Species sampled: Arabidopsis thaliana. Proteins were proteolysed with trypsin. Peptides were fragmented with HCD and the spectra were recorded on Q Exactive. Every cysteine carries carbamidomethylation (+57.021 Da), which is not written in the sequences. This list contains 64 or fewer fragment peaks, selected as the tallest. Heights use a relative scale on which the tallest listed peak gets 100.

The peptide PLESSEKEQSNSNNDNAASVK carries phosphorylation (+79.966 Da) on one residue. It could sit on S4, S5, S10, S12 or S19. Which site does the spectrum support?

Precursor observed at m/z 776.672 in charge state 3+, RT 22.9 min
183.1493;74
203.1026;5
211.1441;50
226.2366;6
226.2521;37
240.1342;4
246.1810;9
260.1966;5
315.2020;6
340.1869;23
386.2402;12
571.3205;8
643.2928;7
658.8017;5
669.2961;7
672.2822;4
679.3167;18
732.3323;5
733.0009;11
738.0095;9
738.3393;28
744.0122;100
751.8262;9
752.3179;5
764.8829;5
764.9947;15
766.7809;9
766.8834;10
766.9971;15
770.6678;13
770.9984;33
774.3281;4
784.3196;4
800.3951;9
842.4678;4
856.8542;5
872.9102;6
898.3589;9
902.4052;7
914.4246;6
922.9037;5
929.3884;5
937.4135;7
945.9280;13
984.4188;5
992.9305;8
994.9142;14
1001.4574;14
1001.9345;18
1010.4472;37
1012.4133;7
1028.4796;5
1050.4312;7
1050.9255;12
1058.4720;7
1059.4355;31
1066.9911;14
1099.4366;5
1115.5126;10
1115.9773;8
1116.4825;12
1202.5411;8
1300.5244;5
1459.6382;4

The position is S19, as in PLESSEKEQSNSNNDNAAS[+79.9663]VK. y6 at 669.2961, y8 at 898.3589 and y9 at 1012.4133 can be matched with the modification on S19, but not with it on S12. Looking at y6 at 669.2961, y8 at 898.3589 and y9 at 1012.4133, the match is with S19, not with S10. Putting the modification on S19 matches b6 at 643.2928, y8 at 898.3589 and y9 at 1012.4133; putting it on S5 does not.

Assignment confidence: near certain
Ion assignments:
  246.1810 y2
  669.2961 y6
  784.3196 y7
  898.3589 y8
  1012.4133 y9
  1099.4366 y10
  1300.5244 y12
  994.9142 y18(2+)
  1059.4355 y19(2+)
  1115.9773 y20(2+)
  211.1441 b2
  340.1869 b3
  643.2928 b6
  1028.4796 b9
  1115.5126 b10
  658.8017 b12(2+)
  922.9037 b17(2+)
  315.2020 y3-98
  386.2402 y4-98
  571.3205 y6-98
  800.3951 y8-98
  914.4246 y9-98
  1001.4574 y10-98
  1202.5411 y12-98
  1459.6382 y14-98
  902.4052 y17-98(2+)
  945.9280 y18-98(2+)
  1010.4472 y19-98(2+)
  1050.4312 y19-18(2+)
  1050.9255 y19-17(2+)
  1066.9911 y20-98(2+)
  992.9305 b19-98(2+)
  183.1493 a2
  744.0122 parent-98(3+)
  770.6678 parent-18(3+)
  770.9984 parent-17(3+)
  1116.4825 y20(2+) isotope